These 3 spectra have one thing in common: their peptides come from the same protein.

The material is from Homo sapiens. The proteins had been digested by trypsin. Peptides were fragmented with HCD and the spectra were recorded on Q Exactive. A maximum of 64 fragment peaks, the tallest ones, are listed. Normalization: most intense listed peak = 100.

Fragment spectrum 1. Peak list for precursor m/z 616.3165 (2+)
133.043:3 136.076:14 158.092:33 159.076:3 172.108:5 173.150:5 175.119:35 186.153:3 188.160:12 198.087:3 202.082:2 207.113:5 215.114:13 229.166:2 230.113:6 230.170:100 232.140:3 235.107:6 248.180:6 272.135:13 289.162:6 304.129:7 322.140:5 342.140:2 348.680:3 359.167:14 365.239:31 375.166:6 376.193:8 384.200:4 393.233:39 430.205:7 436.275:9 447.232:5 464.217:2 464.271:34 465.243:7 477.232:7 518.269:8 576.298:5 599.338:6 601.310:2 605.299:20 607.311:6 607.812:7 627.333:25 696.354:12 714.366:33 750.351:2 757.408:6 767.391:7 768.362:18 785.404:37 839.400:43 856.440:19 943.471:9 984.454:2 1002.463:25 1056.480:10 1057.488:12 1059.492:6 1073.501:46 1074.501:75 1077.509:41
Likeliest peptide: (+229.16)-YAYSAASGGR 99%
Peak labels:
m/z 136.076: immonium Y
m/z 158.092: y1-NH3
m/z 159.076: internal SA
m/z 175.119: y1
m/z 202.082: internal SGG
m/z 207.113: internal AY-CO
m/z 215.114: y2-NH3
m/z 230.113: internal SAA
m/z 230.170: cleaved tag
m/z 232.140: y2
m/z 235.107: internal AY
m/z 272.135: y3-NH3
m/z 289.162: y3
m/z 304.129: internal AYS-H2O
m/z 322.140: internal AYS
m/z 359.167: y4-NH3
m/z 365.239: a1
m/z 376.193: y4
m/z 393.233: b1
m/z 430.205: y5-NH3
m/z 436.275: a2
m/z 447.232: y5
m/z 464.271: b2
m/z 518.269: y6
m/z 599.338: a3
m/z 605.299: y7
m/z 607.311: p-H2O++
m/z 607.812: p-H2O++ isotope
m/z 627.333: b3
m/z 696.354: b4-H2O
m/z 714.366: b4
m/z 750.351: y8-H2O
m/z 757.408: a5
m/z 767.391: b5-H2O
m/z 768.362: y8
m/z 785.404: b5
m/z 839.400: y9
m/z 856.440: b6
m/z 943.471: b7

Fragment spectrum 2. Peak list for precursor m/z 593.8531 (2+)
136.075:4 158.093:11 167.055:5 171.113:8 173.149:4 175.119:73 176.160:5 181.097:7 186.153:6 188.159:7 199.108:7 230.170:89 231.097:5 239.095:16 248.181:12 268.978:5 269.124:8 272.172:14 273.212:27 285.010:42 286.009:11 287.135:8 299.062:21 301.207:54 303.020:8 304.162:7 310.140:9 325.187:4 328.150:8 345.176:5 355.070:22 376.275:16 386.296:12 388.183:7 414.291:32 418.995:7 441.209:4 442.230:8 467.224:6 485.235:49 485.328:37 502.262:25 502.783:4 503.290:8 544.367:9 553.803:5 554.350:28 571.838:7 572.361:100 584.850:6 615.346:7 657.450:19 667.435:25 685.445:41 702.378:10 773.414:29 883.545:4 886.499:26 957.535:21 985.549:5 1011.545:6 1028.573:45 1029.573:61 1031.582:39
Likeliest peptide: (+229.16)-AIASIPTER 99%
Peak labels:
m/z 158.093: y1-NH3
m/z 171.113: internal PT-CO
m/z 175.119: y1
m/z 181.097: internal PT-H2O
m/z 199.108: internal PT
m/z 230.170: cleaved tag
m/z 231.097: internal TE
m/z 273.212: a1
m/z 287.135: y2-NH3
m/z 301.207: b1
m/z 304.162: y2
m/z 310.140: internal PTE-H2O
m/z 328.150: internal PTE
m/z 386.296: a2
m/z 388.183: y3-NH3
m/z 414.291: b2
m/z 485.235: y4-NH3
m/z 485.328: b3
m/z 502.262: y4
m/z 544.367: a4
m/z 554.350: b4-H2O
m/z 572.361: b4
m/z 584.850: p-H2O++
m/z 615.346: y5
m/z 657.450: a5
m/z 667.435: b5-H2O
m/z 685.445: b5
m/z 702.378: y6
m/z 773.414: y7
m/z 883.545: b7
m/z 886.499: y8

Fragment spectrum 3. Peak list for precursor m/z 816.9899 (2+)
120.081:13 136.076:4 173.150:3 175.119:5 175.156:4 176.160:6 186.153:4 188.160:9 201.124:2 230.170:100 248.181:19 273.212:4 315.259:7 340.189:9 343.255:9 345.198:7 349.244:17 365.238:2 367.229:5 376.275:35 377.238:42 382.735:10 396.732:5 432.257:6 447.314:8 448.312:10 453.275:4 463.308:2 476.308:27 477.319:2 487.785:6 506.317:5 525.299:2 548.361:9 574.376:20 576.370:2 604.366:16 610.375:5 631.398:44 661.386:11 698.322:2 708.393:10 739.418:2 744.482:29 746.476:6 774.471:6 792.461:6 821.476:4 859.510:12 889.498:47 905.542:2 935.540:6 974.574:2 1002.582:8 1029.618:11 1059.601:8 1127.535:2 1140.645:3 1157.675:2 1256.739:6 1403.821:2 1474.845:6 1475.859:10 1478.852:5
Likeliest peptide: (+229.16)-FVQGLDIGPTK(+229.16) 99%
Peak labels:
m/z 120.081: immonium F
m/z 230.170: cleaved tag
m/z 349.244: a1
m/z 376.275: y1
m/z 377.238: b1
m/z 448.312: a2
m/z 476.308: b2
m/z 477.319: y2
m/z 574.376: y3
m/z 576.370: a3
m/z 604.366: b3
m/z 631.398: y4
m/z 661.386: b4
m/z 744.482: y5
m/z 746.476: a5
m/z 774.471: b5
m/z 859.510: y6
m/z 889.498: b6
m/z 1002.582: b7
m/z 1029.618: y8
m/z 1059.601: b8
m/z 1140.645: y9-NH3
m/z 1157.675: y9
m/z 1256.739: y10

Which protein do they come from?
Integrin alpha-2 (ITGA2, P17301).

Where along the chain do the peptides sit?
FVQGLDIGPTK (198-208), YAYSAASGGR (262-271), AIASIPTER (331-339).

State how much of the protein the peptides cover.
The covered part amounts to 30 of 1181 residues (3%).